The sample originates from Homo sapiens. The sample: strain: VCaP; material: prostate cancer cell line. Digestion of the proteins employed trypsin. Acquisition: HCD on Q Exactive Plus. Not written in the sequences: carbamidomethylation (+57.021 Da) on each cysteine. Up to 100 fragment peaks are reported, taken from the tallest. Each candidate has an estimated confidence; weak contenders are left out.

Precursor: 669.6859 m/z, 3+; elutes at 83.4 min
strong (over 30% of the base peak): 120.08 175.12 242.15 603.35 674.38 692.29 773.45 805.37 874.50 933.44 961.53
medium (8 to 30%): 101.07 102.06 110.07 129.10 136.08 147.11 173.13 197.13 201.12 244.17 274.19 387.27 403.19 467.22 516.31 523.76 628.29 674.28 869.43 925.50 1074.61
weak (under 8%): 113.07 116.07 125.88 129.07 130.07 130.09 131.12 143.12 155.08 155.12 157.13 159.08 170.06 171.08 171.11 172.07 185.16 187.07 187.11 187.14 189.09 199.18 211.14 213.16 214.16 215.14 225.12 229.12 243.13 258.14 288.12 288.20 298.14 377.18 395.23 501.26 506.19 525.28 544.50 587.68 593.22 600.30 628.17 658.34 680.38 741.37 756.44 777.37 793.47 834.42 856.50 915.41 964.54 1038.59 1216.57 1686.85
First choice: KM[+15.9949]DDSVLQLSTVASELVR
Certainty: very high, 99%
Modifications: oxidation on M2
Formula: C84H147N23O31S
Calculated monoisotopic mass: 2006.0354 Da
Precursor mass error: +0.2 ppm
Share of listed intensity explained: 70%
Bonds covered: 14 of 17
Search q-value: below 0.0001
Source protein: Sorting nexin-33 (SNX33, Q8WV41)
Position in protein: 387-404
Observed mass: 2006.036 Da
Fragment ions:
175.12: y(1)
274.19: y(2)
387.27: y(3)
516.31: y(4)
603.35: y(5)
674.38: y(6)
773.45: y(7)
874.50: y(8)
961.53: y(9)
1074.61: y(10)
506.19: b(4)
593.22: b(5)
692.29: b(6)
805.37: b(7)
403.19: b(7) 2+
933.44: b(8)
467.22: b(8) 2+
523.76: b(9) 2+
856.50: y(8)-H2O
628.29: b(6)-CH4SO
674.28: b(6)-H2O
741.37: b(7)-CH4SO
143.12: VA-CO internal
159.08: AS internal
171.08: ST-H2O internal
171.11: VA internal
173.13: LS-CO internal
185.16: VL-CO internal
187.11: SV internal
189.09: ST internal
201.12: LS internal
213.16: VL internal
214.16: LQ-CO internal
215.14: EL-CO internal
225.12: EL-H2O internal
242.15: LQ internal
243.13: EL internal
258.14: VAS internal
288.12: ASE internal
101.07: imm(Q)
102.06: imm(E)